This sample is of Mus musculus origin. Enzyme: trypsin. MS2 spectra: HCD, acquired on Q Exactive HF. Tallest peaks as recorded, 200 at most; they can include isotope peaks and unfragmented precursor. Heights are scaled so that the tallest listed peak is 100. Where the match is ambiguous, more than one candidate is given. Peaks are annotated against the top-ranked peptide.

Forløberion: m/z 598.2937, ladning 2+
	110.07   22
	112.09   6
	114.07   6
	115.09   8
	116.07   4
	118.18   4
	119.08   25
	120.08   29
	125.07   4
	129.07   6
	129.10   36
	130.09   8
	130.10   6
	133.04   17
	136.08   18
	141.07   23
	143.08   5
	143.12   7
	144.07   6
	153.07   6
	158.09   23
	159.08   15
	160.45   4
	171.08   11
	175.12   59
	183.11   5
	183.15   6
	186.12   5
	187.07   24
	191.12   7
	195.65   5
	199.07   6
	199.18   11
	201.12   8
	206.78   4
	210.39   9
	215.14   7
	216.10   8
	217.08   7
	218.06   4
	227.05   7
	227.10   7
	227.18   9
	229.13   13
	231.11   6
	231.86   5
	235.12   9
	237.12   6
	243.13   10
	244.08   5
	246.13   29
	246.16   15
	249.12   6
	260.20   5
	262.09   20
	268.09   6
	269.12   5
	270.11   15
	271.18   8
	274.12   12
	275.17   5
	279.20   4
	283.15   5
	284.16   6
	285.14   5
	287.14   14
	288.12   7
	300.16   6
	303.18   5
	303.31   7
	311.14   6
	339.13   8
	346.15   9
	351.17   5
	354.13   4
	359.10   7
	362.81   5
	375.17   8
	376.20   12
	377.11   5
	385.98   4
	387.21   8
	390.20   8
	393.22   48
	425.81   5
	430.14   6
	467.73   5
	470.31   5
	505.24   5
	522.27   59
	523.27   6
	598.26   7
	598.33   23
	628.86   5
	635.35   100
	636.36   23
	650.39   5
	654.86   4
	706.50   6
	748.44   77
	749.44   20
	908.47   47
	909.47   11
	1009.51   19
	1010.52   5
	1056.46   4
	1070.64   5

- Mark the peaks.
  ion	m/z
y1	175.12
y2	246.16
y3	393.22
y4	522.27
y5	635.35
y6	748.44
y7	908.47
y8	1009.51
b2	187.07
b3	288.12
y1-NH3	158.09
y2-NH3	229.13
y3-NH3	376.20
y4-NH3	505.24
b3-H2O	270.11
b4-H2O	430.14
a2	159.08
DT-H2O internal	199.07
LL-CO internal	199.18
LE-CO internal	215.14
DT internal	217.08
LL internal	227.18
LE internal	243.13
TC[Carbamidomethyl]-H2O internal	244.08
C[Carbamidomethyl]L-CO internal	246.13
TC[Carbamidomethyl] internal	262.09
C[Carbamidomethyl]L internal	274.12
DTC[Carbamidomethyl]-H2O internal	359.10
TC[Carbamidomethyl]L internal	375.17
DTC[Carbamidomethyl] internal	377.11
C[Carbamidomethyl]LL internal	387.21
LEF internal	390.20
immonium R-NH3	112.09
immonium F	120.08
immonium C(cam)	133.04
y4 13C	523.27
y5 13C	636.36
y6 13C	749.44
y7 13C	909.47
y8 13C	1010.52

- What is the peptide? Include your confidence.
  ADTC[Carbamidomethyl]LLEFAR
How sure: 99%

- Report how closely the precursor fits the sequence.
  With a calculated m/z of 598.2924, the error comes to +2.1 ppm.

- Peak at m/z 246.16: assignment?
  The ion observed at m/z 246.16 is y2. It represents the last 2 residues (AR), charge 1+.

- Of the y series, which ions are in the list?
  y1, y2, y3, y4, y5, y6, y7 and y8.